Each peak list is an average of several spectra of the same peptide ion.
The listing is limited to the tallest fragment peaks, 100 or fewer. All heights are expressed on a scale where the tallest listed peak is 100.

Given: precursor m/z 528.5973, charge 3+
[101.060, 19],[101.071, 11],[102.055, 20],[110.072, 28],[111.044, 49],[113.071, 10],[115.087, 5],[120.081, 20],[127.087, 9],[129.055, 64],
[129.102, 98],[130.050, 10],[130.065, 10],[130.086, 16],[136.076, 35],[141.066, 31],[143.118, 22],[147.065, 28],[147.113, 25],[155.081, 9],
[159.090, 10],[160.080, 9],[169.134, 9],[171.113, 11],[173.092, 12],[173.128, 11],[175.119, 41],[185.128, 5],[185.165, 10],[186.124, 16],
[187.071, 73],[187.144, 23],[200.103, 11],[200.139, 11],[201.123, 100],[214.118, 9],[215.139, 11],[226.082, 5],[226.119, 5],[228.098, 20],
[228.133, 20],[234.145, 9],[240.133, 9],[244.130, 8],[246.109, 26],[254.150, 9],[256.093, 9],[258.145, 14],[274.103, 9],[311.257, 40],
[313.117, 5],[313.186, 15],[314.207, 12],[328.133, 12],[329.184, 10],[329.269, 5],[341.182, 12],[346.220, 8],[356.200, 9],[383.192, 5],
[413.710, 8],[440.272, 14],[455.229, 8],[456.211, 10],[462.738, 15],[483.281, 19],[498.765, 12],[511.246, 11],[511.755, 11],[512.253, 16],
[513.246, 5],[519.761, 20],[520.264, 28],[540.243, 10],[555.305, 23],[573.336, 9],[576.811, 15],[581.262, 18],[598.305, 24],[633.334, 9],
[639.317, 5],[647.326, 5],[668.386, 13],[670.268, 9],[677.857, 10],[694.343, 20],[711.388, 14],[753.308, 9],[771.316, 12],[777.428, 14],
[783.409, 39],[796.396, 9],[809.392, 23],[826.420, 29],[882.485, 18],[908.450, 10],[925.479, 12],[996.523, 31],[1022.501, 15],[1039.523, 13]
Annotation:
  175.119 y1 +R
  346.220 y2 +K[Carbamyl]
  483.281 y3 +H
  598.305 y4 +D
  711.388 y5 +I
  356.200 y5^2+
  826.420 y6 +D
  413.710 y6^2+
  925.479 y7 +V
  1039.523 y8 +N
  520.264 y8^2+
  576.811 y9^2+ +I
  187.071 b2 +DA
  274.103 b3 +S
  809.392 y6-17
  908.450 y7-17
  1022.501 y8-17
  511.755 y8-17^2+
  647.326 y11-17^2+
  256.093 b3-18
  313.117 b4-18
  246.109 a3
  329.184 internal-TIN
  110.072 imm H
Match: DASGTINVDIDHK[Carbamyl]R - 0.99
Calculated mass: 1582.7699 Da | Intensity explained: 25% | Cleavages seen: 11 of 13 | Stretches of unproven order: D1-A2, G4-T5

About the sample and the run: The sample was sourced from Escherichia coli. These are HCD spectra.